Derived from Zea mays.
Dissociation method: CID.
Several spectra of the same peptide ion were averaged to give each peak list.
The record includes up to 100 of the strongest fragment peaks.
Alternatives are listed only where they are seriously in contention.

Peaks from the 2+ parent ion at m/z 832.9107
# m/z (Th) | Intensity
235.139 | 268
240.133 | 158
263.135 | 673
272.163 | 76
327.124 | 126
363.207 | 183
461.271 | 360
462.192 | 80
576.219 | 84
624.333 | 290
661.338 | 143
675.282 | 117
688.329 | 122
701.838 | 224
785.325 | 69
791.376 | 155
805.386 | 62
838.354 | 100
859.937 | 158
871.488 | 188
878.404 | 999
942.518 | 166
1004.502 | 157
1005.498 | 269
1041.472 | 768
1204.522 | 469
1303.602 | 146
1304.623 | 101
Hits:
1. VYVVYYSMYGHVGK (firm)
Modified residues: none; Formula: C80H113N17O20S; Calculated mass: 1663.8069 Da; Explained intensity: 66%; Order taken from the database: V1-Y2, M8-K14
Peak labels: 791.376 y7, 878.404 y8, 1041.472 y9, 1204.522 y10, 1303.602 y11, 701.838 y12^2+, 263.135 b2, 461.271 b4, 624.333 b5, 235.139 a2, 1304.623 y11 isotope